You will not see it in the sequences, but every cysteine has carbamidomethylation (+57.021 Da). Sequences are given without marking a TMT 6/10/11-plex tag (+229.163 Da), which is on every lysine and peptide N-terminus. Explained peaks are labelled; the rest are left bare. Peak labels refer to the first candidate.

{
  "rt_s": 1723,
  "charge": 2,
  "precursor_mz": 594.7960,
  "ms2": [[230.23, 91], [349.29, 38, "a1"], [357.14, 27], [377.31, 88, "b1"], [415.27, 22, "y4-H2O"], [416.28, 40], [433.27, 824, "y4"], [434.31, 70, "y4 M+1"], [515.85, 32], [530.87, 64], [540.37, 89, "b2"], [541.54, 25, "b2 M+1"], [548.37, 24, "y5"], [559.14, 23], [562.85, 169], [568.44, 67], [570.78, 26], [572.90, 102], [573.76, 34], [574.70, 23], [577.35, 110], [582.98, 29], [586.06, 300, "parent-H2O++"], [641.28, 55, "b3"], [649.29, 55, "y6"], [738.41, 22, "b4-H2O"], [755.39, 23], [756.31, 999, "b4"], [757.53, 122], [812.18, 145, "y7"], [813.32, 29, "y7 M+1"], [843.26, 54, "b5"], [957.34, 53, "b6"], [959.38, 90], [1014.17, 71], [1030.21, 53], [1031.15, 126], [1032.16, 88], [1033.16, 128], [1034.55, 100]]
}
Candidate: FYTDSNGR
Reliability: confident
Modifications: only the fixed ones
Molecular formula: C49[13C]4H78N13[15N]O17
Calculated mass: 1187.5774 Da
Precursor error: +0.0 ppm
Taxon: Homo sapiens
Residues the ladder does not order: G7-R8

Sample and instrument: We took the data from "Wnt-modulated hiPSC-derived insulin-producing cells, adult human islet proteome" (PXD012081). Source organism: Homo sapiens. Sample conditions: run type: fraction series; material: hiPSC-derived pancreatic endocrine cells and adult pancreatic islets (mixed in TMT pool); extract: basic pH reversed-phase peptide fraction. Digest: trypsin. Instrument and fragmentation method: Orbitrap Fusion, CID. Fragment tolerance: 0.5 m/z.